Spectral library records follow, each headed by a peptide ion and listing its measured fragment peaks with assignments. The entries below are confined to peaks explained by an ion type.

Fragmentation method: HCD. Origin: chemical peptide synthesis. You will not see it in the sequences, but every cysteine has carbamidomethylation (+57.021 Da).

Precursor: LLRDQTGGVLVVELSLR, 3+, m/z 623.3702
-----
1053.605  0.26 b10
1025.609  0.22 a10
940.521  0.62 b9
928.583  0.24 y8
912.526  0.57 a9
841.452  0.65 b8
815.499  0.61 y7
813.456  0.13 a8
716.429  1.00 y6
617.362  0.61 y5
488.319  0.50 y4
375.235  0.20 y3
175.119  0.33 y1
-----
Estimated confidence: secure

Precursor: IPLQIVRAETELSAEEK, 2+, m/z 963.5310
-----
1780.967  0.17 b16 iso1
1779.963  0.13 b16
1650.892  0.52 b15
1521.900  0.23 b14
1450.827  0.21 b13
1363.811  0.28 b12
1250.708  0.35 b11
1020.627  0.22 b9
955.015  1.00 p-NH3²⁺
954.519  0.68 p-H2O²⁺
906.993  0.65 y16²⁺
906.448  0.36 y8
890.985  0.28 b16²⁺ iso1
890.484  0.23 b16²⁺
825.966  0.29 b15²⁺
801.926  0.14 y14²⁺
752.424  0.14 b14-H2O²⁺
725.918  0.14 b13²⁺
676.358  0.20 y6
625.867  0.18 b11²⁺
563.264  0.34 y5
476.237  0.21 y4
452.290  0.21 b4
405.199  0.23 y3
387.190  0.31 y3-H2O
276.155  0.49 y2
258.144  0.45 y2-H2O
211.145  0.17 b2
147.113  0.32 y1
129.102  0.31 y1-H2O
-----
Estimated confidence: secure